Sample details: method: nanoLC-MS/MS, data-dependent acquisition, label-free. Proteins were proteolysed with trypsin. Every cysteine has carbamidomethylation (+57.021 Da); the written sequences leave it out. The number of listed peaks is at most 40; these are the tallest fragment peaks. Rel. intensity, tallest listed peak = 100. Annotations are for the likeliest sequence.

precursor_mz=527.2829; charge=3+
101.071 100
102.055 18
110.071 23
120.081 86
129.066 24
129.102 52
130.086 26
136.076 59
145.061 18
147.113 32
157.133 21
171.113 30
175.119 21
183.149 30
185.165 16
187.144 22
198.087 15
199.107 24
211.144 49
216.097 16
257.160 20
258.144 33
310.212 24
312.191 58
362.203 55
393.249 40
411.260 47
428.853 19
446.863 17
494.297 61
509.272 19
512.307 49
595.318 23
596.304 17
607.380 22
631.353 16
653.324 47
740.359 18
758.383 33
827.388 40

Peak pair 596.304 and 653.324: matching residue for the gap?
The interval measures 57.020 and matches glycine (G), residue mass 57.021.

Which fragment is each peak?
101.071 → Q immonium
120.081 → F immonium
129.102 → y1-H2O
130.086 → y1-NH3
145.061 → int. SG
147.113 → y1
171.113 → a2
183.149 → int. PL-CO
198.087 → int. QS-H2O
199.107 → b2
211.144 → int. PL
216.097 → int. QS
257.160 → y2-H2O
258.144 → y2-NH3
310.212 → int. PLV
312.191 → b3
362.203 → y3
393.249 → b4-H2O
411.260 → b4
494.297 → b5-H2O
509.272 → y4
512.307 → b5
596.304 → y5
607.380 → b6-H2O
653.324 → y6
740.359 → y7
827.388 → y8

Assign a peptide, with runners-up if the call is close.
TPLVTIQSSGSFSQK (firm, 99%)

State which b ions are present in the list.
b2, b3, b4 and b5.

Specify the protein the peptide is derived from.
Murinoglobulin-1 (Mug1, Q03626), residues 1288 to 1302.

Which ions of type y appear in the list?
y1, y3, y4, y5, y6, y7 and y8.

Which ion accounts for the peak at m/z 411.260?
Assignment for m/z 411.260: b4, i.e. the first 4 residues (TPLV), charge 1+.